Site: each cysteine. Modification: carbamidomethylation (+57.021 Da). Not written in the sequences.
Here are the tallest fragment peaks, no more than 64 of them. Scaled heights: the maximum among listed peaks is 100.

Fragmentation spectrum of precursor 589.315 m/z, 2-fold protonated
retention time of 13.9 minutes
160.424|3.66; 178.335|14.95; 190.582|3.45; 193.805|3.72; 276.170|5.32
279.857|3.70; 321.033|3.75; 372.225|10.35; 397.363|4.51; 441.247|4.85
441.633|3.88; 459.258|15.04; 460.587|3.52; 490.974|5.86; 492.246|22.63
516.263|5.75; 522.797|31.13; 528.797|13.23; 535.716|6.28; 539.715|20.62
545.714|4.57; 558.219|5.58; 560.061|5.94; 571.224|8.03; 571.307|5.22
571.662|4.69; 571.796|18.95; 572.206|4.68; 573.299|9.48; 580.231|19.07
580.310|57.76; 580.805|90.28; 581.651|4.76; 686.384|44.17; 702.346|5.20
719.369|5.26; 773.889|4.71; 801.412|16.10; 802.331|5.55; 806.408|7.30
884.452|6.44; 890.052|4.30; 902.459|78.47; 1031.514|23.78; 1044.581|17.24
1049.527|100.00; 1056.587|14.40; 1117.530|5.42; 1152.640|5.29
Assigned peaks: [(1049.53, "y9"), (580.81, "parent-NH3++"), (902.46, "y8"), (580.31, "parent-H2O++"), (686.38, "y6"), (1031.51, "b9"), (492.25, "b4"), (801.41, "y7"), (459.26, "y4"), (372.23, "y3"), (573.30, "y5"), (806.41, "b7"), (884.45, "y8-H2O"), (516.26, "b9++"), (276.17, "b2"), (719.37, "b6"), (702.35, "b6-NH3"), (441.25, "y4-H2O")]
Peptide: KFTDLNSPQK (high, 99%)
Mods: none; Theoretical neutral mass: 1176.6139 Da; Intensity explained: 66%; Cleavages seen: 8 of 9; From protein: Small ribosomal subunit protein uS12 (rpsL, P0A0G7); Taxon: Staphylococcus aureus; Precursor neutral mass: 1176.615 Da; Order taken from the database: P8-Q9

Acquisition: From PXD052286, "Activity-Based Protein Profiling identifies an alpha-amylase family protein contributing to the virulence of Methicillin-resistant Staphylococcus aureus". The material is from Staphylococcus aureus. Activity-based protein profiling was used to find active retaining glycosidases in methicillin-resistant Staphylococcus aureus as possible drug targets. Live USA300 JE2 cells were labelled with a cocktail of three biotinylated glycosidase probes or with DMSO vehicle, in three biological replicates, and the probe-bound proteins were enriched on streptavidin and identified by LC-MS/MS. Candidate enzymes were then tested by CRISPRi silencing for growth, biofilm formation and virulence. The sample: strain: USA300 JE2; material: cells; medium: tryptic soy agar with 100 mM MgCl2; time: 24 h growth; extract: streptavidin enrichment of probe-labelled proteins. Cleaved with trypsin. The peptide ions were fragmented by CID; the mass spectrometer was LTQ Orbitrap.